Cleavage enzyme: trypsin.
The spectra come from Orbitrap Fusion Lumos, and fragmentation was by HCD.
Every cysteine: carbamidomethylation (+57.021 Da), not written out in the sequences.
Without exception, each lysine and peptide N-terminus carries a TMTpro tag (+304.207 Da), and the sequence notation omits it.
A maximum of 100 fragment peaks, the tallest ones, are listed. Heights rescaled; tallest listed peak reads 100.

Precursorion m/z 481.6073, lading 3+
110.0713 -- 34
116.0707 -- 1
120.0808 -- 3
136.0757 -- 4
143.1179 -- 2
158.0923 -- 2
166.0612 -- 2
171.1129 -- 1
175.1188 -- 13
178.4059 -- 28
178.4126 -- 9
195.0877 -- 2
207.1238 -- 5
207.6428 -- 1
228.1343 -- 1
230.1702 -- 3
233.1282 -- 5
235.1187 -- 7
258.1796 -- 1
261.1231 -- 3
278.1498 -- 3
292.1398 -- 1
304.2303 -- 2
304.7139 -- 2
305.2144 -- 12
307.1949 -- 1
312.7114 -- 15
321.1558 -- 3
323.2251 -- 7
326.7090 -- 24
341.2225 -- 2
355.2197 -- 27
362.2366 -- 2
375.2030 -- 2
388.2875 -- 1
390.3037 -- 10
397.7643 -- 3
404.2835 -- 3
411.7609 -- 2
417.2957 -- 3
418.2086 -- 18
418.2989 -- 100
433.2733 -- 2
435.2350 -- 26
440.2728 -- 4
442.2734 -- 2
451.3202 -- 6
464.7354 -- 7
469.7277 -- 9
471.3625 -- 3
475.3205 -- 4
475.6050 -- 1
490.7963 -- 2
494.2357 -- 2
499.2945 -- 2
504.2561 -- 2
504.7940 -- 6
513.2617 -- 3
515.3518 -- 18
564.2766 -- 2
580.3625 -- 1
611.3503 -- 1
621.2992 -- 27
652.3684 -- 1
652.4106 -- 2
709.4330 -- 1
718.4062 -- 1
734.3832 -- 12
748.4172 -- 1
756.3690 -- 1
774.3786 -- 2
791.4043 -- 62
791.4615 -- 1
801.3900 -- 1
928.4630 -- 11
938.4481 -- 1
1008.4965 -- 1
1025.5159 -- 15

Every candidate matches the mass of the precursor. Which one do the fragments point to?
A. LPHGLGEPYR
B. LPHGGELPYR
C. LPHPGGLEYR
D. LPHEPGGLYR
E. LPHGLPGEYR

Final answer: A, LPHGLGEPYR. How many b and y ions match? 19 for A, 15 for B, 10 for C, 10 for D and 15 for E.

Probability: 99%
Ions assigned: {"175.1188": "y1", "435.2350": "y3", "564.2766": "y4", "621.2992": "y5", "734.3832": "y6", "791.4043": "y7", "928.4630": "y8", "464.7354": "y8^2", "1025.5159": "y9", "513.2617": "y9^2", "418.2989": "b1", "515.3518": "b2", "652.4106": "b3", "326.7090": "b3^2", "709.4330": "b4", "355.2197": "b4^2", "411.7609": "b5^2", "440.2728": "b6^2", "504.7940": "b7^2", "158.0923": "y1-NH3", "321.1558": "y2-NH3", "418.2086": "y3-NH3", "774.3786": "y7-NH3", "1008.4965": "y9-NH3", "504.2561": "y9-H2O^2", "390.3037": "a1", "475.6050": "precursor-H2O^3", "143.1179": "internal-GL-CO", "171.1129": "internal-GL", "195.0877": "internal-HG", "207.1238": "internal-PH-CO", "228.1343": "internal-GLG", "233.1282": "internal-PY-CO", "235.1187": "internal-PH", "261.1231": "internal-PY", "292.1398": "internal-PHG", "110.0713": "imm. H", "136.0757": "imm. Y", "305.2144": "intact tag"}